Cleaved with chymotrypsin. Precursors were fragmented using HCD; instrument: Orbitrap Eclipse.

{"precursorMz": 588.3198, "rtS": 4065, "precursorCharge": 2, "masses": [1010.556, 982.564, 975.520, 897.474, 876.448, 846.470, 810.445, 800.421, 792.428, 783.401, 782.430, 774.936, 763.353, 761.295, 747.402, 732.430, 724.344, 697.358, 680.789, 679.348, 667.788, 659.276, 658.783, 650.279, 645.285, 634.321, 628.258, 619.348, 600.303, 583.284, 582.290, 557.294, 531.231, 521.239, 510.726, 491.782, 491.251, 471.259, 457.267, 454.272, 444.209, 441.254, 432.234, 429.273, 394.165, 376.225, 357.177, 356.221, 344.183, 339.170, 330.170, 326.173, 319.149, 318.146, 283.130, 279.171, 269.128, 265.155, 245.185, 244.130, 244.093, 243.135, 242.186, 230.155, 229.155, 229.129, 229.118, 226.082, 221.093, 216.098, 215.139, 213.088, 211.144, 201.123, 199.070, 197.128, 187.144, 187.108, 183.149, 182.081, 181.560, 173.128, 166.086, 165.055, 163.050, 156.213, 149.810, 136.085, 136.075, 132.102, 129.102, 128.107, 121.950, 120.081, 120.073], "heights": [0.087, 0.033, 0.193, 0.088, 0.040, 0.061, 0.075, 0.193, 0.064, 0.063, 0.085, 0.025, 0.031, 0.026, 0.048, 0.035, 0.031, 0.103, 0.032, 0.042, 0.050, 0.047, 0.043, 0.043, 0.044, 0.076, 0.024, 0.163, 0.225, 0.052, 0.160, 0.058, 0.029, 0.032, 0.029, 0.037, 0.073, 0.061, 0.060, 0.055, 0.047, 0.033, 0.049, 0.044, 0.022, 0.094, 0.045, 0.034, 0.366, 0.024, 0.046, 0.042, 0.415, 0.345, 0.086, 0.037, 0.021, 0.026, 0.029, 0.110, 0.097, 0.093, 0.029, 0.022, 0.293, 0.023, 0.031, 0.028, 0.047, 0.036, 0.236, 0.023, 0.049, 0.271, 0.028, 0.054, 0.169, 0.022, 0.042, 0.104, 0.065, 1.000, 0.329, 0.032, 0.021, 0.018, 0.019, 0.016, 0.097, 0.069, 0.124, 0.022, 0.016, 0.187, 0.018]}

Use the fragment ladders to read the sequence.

The precursor, m/z 588.3198 with charge state 2+, has neutral mass 1174.625 Da.

Stepping through the y ions from the C-terminus, beginning from water plus a proton (19.018):
y1 166.086: +147.068 = F
y2 279.171: +113.085 = L/I
y3 376.225: +97.054 = P
y4 491.251: +115.026 = D
y5 619.348: +128.097 = K
y6 732.430: +113.082 = L/I
y7 846.470: +114.040 = N
y8 975.520: +129.050 = E
From the last y ion to the whole peptide (MH+): 200.11 = tentatively L/I + S, or T + V, order unknown

b ions, from the N-terminus, starting at a proton (1.007):
b2 201.123: +200.116 = tentatively L/I + S, or T + V, order unknown
b3 330.170: +129.047 = E
b4 444.209: +114.039 = N
b5 557.294: +113.085 = L/I
b7 800.421: +243.127 = tentatively D + K, or R + S, order unknown
b8 897.474: +97.053 = P
b9 1010.556: +113.082 = L/I
Whole peptide (MH+, less water) minus the last b ion: 147.07 = F

These steps get as far as <gap 200.116>ENLKDPLF, leaving the gaps open. Each L may be isoleucine.

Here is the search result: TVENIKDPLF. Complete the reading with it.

The gap of 200.116 is TV, calculated 200.116.
Calculated mass 1174.623 Da; observed 1174.625 Da.

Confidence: 0.99
Fragment annotation:
- 173.128: a2
- 166.086: y1
- 201.123: b2
- 800.421: b7
- 975.520: y8
- 120.081: immonium F
- 619.348: y5
- 376.225: y3
- 897.474: b8
- 1010.556: b9
- 491.251: y4
- 783.401: b7-17
- 846.470: y7
- 471.259: internal NIKD
- 557.294: b5
- 444.209: b4
- 330.170: b3
- 357.177: internal ENI
- 326.173: internal DPL
- 279.171: y2
- 732.430: y6
- 982.564: a9
- 339.170: internal ENI-18